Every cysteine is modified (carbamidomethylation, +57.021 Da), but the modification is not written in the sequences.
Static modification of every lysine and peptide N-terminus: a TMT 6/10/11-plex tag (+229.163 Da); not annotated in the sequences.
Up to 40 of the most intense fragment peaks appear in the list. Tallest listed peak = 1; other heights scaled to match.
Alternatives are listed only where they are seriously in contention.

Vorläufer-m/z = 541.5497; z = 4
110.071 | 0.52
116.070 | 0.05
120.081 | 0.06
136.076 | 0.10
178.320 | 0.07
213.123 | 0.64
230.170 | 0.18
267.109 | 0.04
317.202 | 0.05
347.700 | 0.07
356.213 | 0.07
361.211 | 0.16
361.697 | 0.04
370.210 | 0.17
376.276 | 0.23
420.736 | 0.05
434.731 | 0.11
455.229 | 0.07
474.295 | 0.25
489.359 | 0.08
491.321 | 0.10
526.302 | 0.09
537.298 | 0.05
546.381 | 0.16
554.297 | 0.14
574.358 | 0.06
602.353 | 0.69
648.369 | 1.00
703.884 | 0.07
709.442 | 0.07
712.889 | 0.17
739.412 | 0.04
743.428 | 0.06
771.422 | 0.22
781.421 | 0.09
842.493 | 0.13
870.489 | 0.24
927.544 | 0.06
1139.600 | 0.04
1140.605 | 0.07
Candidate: MLQHEPDRAFYGLK
Confidence in the match: firm
Also possible: none
Chemical formula: C93[13C]8H157N23[15N]2O25S | Precursor mass error: -0.7 ppm | Bonds covered: 10 of 13 | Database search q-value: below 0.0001 | Stretches of unproven order: P6-R8, A9-F10
Ion assignments:
| m/z | ion |
|---|---|
| 376.28 | y1 |
| 489.36 | y2 |
| 546.38 | y3 |
| 709.44 | y4 |
| 927.54 | y6 |
| 648.37 | y9 2+ |
| 712.89 | y10 2+ |
| 781.42 | y11 2+ |
| 361.21 | b1 |
| 474.30 | b2 |
| 602.35 | b3 |
| 739.41 | b4 |
| 370.21 | b4 2+ |
| 434.73 | b5 2+ |
| 703.88 | y10-H2O 2+ |
| 361.70 | b4-NH3 2+ |
| 574.36 | a3 |
| 537.30 | prec-NH3 4+ |
| 267.11 | internal-HE |
| 110.07 | immonium H |
| 120.08 | immonium F |
| 136.08 | immonium Y |
| 230.17 | cleaved tag |

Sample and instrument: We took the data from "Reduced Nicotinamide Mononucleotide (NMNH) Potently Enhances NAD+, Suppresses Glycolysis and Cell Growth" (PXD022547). The sample under study is from Homo sapiens. The sample: material: cultured cells. Protein digestion was performed with trypsin. The mass spectrometer used was Orbitrap Fusion Lumos, with HCD as the fragmentation method.